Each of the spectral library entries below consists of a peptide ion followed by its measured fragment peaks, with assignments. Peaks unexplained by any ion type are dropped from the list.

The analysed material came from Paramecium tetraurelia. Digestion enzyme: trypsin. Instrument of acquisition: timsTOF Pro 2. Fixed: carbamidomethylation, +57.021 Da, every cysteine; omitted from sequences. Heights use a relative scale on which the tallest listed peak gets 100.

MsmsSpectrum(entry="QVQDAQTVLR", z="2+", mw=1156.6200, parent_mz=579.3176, moz=np.array([84.0444,86.0966,101.0709,175.1182,200.1389,228.1333,288.2028,454.1917,488.3164,687.4110,802.4330,930.4897]), intensity=np.array([15,52,43,9,73,14,13,12,28,61,100,96]), ann=["Imm-Q-NH3","Imm-L/I","a1","y1","a2","b2","y2","b4-NH3","y4","y6","y7","y8"])
Posterior probability: 0.99

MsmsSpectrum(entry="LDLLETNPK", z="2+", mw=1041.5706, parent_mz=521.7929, moz=np.array([84.0810,86.0968,201.1229,229.1179,244.1646,342.2000,358.2066,459.2577,588.2967,701.3777,814.4560,929.4963]), intensity=np.array([5,100,22,29,8,6,5,10,35,28,17,9]), ann=["Imm-K-NH3","Imm-L/I","a2","b2","y2","b3","y3","y4","y5","y6","y7","y8"])
Posterior probability: 0.99

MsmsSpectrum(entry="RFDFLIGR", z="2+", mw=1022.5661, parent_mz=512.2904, moz=np.array([112.0865,120.0806,157.1081,158.0921,175.1186,215.1135,402.1739,419.2025,566.2747,605.3734,662.3290,679.3570,720.4064,792.4350,849.4583,867.4664,1023.5703]), intensity=np.array([3,4,1,2,6,4,1,8,2,11,1,6,2,1,3,3,100]), ann=["Imm-R-NH3","Imm-F","y1-H2O","y1-NH3","y1","y2-NH3","b3-NH3","b3","b4","y5","b5-NH3","b5","y6","b6","b7","y7","precursor"])
Posterior probability: 0.99

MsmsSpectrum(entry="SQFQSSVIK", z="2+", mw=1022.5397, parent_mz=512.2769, moz=np.array([72.0815,84.0811,101.0709,120.0805,129.1020,130.0857,147.1126,188.1018,198.0864,199.0705,216.0974,260.1954,276.1338,363.1663,446.2970,459.7596,533.3254,643.3763,644.3574,661.3870,808.4534]), intensity=np.array([4,4,3,19,11,10,17,3,4,12,77,14,12,5,6,3,25,4,7,14,100]), ann=["Imm-V","Imm-K-NH3","Imm-Q","Imm-F","y1-H2O","y1-NH3","y1","a2","b2-H2O","b2-NH3","b2","y2","internal-QF","b3","y4","y8-H2O++","y5","y6-H2O","y6-NH3","y6","y7"])
Posterior probability: 0.99